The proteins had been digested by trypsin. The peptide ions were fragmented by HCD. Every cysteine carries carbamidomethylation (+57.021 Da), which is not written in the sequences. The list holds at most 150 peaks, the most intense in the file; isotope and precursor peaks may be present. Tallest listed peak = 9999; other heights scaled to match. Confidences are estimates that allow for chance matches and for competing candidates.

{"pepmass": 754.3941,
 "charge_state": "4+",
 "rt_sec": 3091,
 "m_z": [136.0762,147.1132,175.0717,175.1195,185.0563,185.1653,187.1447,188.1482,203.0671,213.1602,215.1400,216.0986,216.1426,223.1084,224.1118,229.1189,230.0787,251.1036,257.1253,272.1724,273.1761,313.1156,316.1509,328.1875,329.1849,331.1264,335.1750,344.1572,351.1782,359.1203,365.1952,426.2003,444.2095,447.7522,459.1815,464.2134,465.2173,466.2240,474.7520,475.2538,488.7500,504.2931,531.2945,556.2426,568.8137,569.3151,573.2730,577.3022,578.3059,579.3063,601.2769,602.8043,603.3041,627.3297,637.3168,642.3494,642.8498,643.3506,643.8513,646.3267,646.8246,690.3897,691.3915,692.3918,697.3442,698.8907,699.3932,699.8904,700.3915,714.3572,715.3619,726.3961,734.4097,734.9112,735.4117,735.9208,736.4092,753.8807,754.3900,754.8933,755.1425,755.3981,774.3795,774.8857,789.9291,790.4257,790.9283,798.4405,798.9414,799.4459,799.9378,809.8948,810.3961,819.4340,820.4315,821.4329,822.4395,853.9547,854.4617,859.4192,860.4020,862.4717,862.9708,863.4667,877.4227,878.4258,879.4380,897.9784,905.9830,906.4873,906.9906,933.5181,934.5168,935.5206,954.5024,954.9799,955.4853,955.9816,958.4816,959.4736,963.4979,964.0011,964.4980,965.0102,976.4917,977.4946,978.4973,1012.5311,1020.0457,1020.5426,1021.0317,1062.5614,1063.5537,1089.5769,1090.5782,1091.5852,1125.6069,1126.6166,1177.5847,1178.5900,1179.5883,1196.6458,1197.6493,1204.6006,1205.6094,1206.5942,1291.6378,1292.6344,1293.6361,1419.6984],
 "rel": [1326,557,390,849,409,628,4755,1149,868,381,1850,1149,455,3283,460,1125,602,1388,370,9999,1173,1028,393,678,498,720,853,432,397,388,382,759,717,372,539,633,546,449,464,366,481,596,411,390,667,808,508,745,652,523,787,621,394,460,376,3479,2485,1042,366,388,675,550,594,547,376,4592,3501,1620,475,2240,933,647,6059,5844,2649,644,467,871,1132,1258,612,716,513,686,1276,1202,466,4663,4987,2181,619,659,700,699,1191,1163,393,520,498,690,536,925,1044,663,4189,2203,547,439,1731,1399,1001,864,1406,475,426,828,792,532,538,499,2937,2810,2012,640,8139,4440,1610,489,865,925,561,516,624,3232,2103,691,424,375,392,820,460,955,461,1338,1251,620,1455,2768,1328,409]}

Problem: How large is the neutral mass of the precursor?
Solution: 3013.547 Da, from (m/z − 1.00728) × 4.

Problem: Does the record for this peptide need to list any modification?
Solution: Negative.

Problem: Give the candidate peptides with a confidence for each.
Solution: {"SYVNHLYVIDSQQALFELSHRIEPR": "confident"}

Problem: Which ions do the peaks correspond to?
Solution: 136.0762 is imm(Y), 175.0717 is internal-DS-28, 175.1195 is y1, 185.0563 is internal-DS-18, 185.1653 is internal-VI-28, 203.0671 is internal-DS, 213.1602 is internal-VI, 216.0986 is internal-SQ, 223.1084 is a2, 224.1118 is a2 13C, 229.1189 is internal-ID, 251.1036 is b2, 257.1253 is internal-QQ, 272.1724 is y2, 273.1761 is y2 13C, 313.1156 is internal-DSQ-18, 316.1509 is internal-IDS, 328.1875 is internal-VID, 331.1264 is internal-DSQ, 344.1572 is internal-SQQ, 351.1782 is internal-VNH, 365.1952 is internal-NHL, 444.2095 is internal-IDSQ, 447.7522 is y7^2, 459.1815 is internal-DSQQ, 464.2134 is b4, 488.7500 is b8^2, 504.2931 is y8^2, 568.8137 is y9^2, 569.3151 is y9^2 13C, 601.2769 is b5, 602.8043 is b10^2, 603.3041 is b10^2 13C, 637.3168 is b11-18^2, 642.3494 is y10^2, 642.8498 is y10^2 13C, 643.3506 is y10^2 13C2, 643.8513 is y10^2 13C3, 646.3267 is b11^2, 698.8907 is y11^2, 699.3932 is y11^2 13C, 699.8904 is y11^2 13C2, 700.3915 is y11^2 13C3, 714.3572 is b6, 715.3619 is b6 13C, 734.4097 is y12^2, 734.9112 is y12^2 13C, 735.4117 is y12^2 13C2, 754.3900 is prec^4, 774.3795 is b13^2, 774.8857 is b13^2 13C, 789.9291 is y13-17^2, 790.4257 is y13-17^2 13C, 790.9283 is y13-17^2 13C2, 798.4405 is y13^2, 798.9414 is y13^2 13C, 799.4459 is y13^2 13C2, 809.8948 is b14^2, 810.3961 is b14^2 13C, 853.9547 is y14-17^2, 854.4617 is y14-17^2 13C, 859.4192 is b7-18, 860.4020 is b7-17, 862.4717 is y14^2, 862.9708 is y14^2 13C, 863.4667 is y14^2 13C2, 877.4227 is b7, 878.4258 is b7 13C, 905.9830 is y15^2, 906.4873 is y15^2 13C, 906.9906 is y15^2 13C2, 954.5024 is y16-18^2, 954.9799 is y16-17^2, 955.4853 is y16-17^2 13C, 955.9816 is y16-17^2 13C2, 958.4816 is b8-18, 963.4979 is y16^2, 964.0011 is y16^2 13C, 964.4980 is y16^2 13C2, 976.4917 is b8, 977.4946 is b8 13C, 978.4973 is b8 13C2, 1020.0457 is y17^2, 1020.5426 is y17^2 13C, 1089.5769 is b9, 1090.5782 is b9 13C, 1091.5852 is b9 13C2, 1204.6006 is b10, 1205.6094 is b10 13C, 1291.6378 is b11, 1419.6984 is b12